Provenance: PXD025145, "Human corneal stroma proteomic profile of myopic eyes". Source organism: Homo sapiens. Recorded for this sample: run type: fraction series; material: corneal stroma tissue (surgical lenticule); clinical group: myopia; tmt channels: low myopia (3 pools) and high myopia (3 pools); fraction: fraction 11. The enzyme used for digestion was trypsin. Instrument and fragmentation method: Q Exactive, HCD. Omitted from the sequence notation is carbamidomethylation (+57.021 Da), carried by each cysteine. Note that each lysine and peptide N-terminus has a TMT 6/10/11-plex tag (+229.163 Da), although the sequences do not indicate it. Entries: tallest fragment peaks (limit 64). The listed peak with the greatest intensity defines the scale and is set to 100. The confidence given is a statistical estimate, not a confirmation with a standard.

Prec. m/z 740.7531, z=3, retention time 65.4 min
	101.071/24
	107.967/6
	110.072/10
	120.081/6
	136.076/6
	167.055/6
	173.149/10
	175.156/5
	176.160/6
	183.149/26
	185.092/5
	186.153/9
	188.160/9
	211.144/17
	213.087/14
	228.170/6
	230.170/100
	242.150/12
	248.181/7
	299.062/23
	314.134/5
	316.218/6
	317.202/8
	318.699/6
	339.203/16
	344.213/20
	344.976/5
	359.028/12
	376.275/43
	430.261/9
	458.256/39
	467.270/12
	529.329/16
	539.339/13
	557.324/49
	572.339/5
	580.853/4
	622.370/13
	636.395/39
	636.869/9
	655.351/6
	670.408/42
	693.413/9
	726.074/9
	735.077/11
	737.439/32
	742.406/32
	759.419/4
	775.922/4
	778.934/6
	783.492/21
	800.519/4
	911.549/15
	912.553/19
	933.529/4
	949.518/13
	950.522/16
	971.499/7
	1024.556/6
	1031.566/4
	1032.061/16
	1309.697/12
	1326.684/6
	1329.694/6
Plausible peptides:
1) NNVILQPLQPDTPYK with a sodium ion in place of a proton (+21.982 Da) (unlocalised) (high)
Species: Homo sapiens
Peak annotations:
	101.071/24 <imm(Q)>
	107.967/6 <?>
	110.072/10 <?>
	120.081/6 <?>
	136.076/6 <imm(Y)>
	167.055/6 <?>
	173.149/10 <?>
	175.156/5 <?>
	176.160/6 <?>
	183.149/26 <int(PL-28)>
	185.092/5 <?>
	186.153/9 <?>
	188.160/9 <?>
	211.144/17 <int(PL)>
	213.087/14 <?>
	228.170/6 <?>
	230.170/100 <cleaved tag>
	242.150/12 <int(LQ)>
	248.181/7 <?>
	299.062/23 <?>
	314.134/5 <?>
	316.218/6 <a1>
	317.202/8 <?>
	318.699/6 <y3^2>
	339.203/16 <int(LQP)>
	344.213/20 <b1>
	344.976/5 <?>
	359.028/12 <?>
	376.275/43 <y1>
	430.261/9 <a2>
	458.256/39 <b2>
	467.270/12 <?>
	529.329/16 <a3>
	539.339/13 <y2>
	557.324/49 <b3>
	572.339/5 <?>
	580.853/4 <?>
	622.370/13 <?>
	636.395/39 <y3>
	636.869/9 <?>
	655.351/6 <y9^2>
	670.408/42 <b4>
	693.413/9 <?>
	726.074/9 <?>
	735.077/11 <parent-17^3>
	737.439/32 <y4>
	742.406/32 <?>
	759.419/4 <?>
	775.922/4 <y11^2>
	778.934/6 <?>
	783.492/21 <b5>
	800.519/4 <?>
	911.549/15 <b6>
	912.553/19 <?>
	933.529/4 <?>
	949.518/13 <?>
	950.522/16 <?>
	971.499/7 <y6>
	1024.556/6 <?>
	1031.566/4 <?>
	1032.061/16 <?>
	1309.697/12 <y9>
	1326.684/6 <?>
	1329.694/6 <?>